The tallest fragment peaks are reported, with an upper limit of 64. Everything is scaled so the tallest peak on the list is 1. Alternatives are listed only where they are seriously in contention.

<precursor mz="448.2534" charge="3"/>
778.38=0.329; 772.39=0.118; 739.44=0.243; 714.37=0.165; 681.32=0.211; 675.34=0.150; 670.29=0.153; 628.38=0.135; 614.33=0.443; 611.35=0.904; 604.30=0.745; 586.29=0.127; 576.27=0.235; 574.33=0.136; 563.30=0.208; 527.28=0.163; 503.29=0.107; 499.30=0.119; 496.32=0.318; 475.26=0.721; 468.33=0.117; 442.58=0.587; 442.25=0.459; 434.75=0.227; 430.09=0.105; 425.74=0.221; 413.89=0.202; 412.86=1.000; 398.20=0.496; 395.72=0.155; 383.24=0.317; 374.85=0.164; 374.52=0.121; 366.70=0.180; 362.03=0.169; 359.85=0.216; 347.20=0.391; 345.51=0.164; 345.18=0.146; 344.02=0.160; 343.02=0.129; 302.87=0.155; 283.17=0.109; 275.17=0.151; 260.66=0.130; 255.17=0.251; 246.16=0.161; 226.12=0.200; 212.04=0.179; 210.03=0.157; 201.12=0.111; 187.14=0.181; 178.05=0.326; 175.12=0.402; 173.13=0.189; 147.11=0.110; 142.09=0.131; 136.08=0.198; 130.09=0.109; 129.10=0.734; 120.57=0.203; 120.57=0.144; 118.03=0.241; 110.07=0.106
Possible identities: {"[Acetyl]-RALLDKEQTAR": 0.70}
Matched peaks:
- y1, 175.12
- y2, 246.16
- y3, 347.20
- y4, 475.26
- y5, 604.30
- y6^2, 366.70
- b3, 383.24
- b4, 496.32
- b5, 611.35
- b6, 739.44
- b7^2, 434.75
- y5-H2O, 586.29
- b7-H2O^2, 425.74
- a4, 468.33
- p-H2O^3, 442.25
- p-NH3^3, 442.58

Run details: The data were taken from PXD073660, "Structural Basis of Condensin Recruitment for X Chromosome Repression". Sample source (organism): Caenorhabditis elegans. Conditions of this sample: treatment: BS3 cross-linking; dose: 0.5 mM BS3; extract: in-gel trypsin digest of cross-linked bands. Proteolysis: trypsin. The peptides were measured on Orbitrap Ascend.